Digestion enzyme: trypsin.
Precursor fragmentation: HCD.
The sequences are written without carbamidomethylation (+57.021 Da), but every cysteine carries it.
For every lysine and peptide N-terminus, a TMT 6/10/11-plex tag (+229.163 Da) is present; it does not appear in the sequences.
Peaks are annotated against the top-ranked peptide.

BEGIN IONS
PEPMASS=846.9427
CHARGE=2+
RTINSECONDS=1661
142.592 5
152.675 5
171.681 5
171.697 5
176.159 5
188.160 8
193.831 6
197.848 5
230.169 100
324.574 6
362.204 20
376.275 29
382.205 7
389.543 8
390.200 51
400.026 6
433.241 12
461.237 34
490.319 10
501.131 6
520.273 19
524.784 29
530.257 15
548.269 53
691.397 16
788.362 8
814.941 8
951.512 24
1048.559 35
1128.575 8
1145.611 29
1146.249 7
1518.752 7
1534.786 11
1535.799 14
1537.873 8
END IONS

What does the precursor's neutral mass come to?
First m/z − 1.00728, then × 2: 1691.871 Da.

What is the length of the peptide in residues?
The peptide has 11 residues.

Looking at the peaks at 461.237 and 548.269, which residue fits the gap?
A residue mass of 87.032, that of serine (S), matches the observed gap of 87.032.

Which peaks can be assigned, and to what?
| m/z | ion |
|---|---|
| 230.17 | whole tag |
| 548.27 | b3 |
| 390.20 | b1 |
| 1048.56 | y7 |
| 461.24 | b2 |
| 524.78 | y7²⁺ |
| 376.28 | y1 |
| 1145.61 | y8 |
| 951.51 | y6 |
| 362.20 | a1 |
| 520.27 | a3 |
| 691.40 | y4 |
| 530.26 | b3-H2O |
| 433.24 | a2 |
| 490.32 | y2 |

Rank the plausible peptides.
- CASPPPYSNNK (0.99)